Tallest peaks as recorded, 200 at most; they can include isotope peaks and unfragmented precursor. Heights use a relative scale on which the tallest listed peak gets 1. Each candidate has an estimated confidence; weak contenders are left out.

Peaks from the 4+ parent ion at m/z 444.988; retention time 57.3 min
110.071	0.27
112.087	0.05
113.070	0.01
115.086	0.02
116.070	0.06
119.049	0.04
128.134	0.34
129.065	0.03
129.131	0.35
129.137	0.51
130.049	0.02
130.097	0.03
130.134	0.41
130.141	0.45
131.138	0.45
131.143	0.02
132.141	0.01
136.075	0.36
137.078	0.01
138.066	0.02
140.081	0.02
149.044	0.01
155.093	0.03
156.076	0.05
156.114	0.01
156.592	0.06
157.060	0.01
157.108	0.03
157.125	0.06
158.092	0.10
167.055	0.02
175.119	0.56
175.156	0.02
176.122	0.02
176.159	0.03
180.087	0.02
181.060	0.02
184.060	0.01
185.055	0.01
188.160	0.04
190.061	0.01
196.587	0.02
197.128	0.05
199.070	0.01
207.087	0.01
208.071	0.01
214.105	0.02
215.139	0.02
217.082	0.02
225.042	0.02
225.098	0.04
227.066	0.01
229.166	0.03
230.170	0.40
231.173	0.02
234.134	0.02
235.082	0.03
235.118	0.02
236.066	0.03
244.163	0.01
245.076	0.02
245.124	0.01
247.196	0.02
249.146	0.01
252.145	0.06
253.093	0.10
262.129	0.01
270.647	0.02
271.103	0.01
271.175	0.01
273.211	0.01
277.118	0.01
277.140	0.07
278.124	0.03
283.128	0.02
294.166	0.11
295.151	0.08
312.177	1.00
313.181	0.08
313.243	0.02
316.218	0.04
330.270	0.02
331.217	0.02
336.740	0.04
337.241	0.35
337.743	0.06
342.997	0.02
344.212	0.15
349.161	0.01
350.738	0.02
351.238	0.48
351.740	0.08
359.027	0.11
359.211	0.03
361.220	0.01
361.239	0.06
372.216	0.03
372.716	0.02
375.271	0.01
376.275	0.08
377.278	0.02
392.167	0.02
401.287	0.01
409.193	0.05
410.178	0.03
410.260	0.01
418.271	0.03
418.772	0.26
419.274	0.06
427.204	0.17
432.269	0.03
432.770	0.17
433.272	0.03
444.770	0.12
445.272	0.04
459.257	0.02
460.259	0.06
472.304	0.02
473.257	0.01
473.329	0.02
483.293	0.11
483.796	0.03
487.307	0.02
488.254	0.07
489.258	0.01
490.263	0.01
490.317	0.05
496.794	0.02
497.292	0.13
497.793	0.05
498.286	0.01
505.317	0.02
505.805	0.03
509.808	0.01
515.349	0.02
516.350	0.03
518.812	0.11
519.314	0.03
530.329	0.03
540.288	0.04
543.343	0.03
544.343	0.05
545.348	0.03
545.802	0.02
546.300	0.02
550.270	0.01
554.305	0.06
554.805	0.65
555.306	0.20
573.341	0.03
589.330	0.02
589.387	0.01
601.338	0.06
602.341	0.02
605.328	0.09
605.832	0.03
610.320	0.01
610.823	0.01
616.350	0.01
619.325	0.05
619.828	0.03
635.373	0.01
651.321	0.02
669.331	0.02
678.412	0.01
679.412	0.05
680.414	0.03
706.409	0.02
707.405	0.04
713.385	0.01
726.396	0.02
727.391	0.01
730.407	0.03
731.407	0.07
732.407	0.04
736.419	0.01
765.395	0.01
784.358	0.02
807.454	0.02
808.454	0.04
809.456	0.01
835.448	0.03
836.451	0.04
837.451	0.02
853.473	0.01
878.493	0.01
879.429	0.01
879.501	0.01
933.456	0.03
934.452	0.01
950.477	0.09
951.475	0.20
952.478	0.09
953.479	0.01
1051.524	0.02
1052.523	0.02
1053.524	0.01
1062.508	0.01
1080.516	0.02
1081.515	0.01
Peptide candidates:
1. [+229.1629]-NK[+229.1629]YEDEIN[+0.9840]HR - very high
Calculated mass: 1775.9208 Da
Matched intensity: 63%
Species: Homo sapiens
Peaks accounted for:
- 175.119: y1
- 312.177: y2
- 156.592: y2^2
- 427.204: y3
- 214.105: y3^2
- 540.288: y4
- 270.647: y4^2
- 669.331: y5
- 784.358: y6
- 344.212: b1
- 351.238: b2^2
- 432.770: b3^2
- 497.292: b4^2
- 554.805: b5^2
- 619.325: b6^2
- 157.108: y1-H2O
- 158.092: y1-NH3
- 294.166: y2-H2O
- 295.151: y2-NH3
- 409.193: y3-H2O
- 410.178: y3-NH3
- 651.321: y5-H2O
- 545.802: b5-H2O^2
- 610.320: b6-H2O^2
- 316.218: a1
- 217.082: int ED-CO
- 225.098: int N[+0.9840]H-CO
- 227.066: int ED-H2O
- 245.076: int ED
- 253.093: int N[+0.9840]H
- 765.395: int K[+229.1629]YED
- 110.071: Imm-H
- 112.087: Imm-R-NH3
- 136.075: Imm-Y
- 230.170: intact tag
- 128.134: reporter ion
- 129.131: reporter ion
- 129.137: reporter ion
- 130.134: reporter ion
- 130.141: reporter ion
- 131.138: reporter ion
- 131.143: reporter ion
- 132.141: reporter ion M+1
- 137.078: Imm-Y M+1
- 176.122: y1 M+1
- 231.173: intact tag M+1
- 313.181: y2 M+1
- 351.740: b2^2 M+1
- 433.272: b3^2 M+1
- 497.793: b4^2 M+1
- 546.300: b5-H2O^2 M+1
- 555.306: b5^2 M+1
- 610.823: b6-H2O^2 M+1
- 619.828: b6^2 M+1

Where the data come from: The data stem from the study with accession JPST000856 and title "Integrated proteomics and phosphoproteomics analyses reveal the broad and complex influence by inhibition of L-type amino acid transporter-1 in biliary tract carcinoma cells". organism=Homo sapiens. Experimental condition: strain: KKU-213; material: biliary tract cancer cells; extract: whole proteome. The proteins had been digested by trypsin. Acquisition was done on Q Exactive.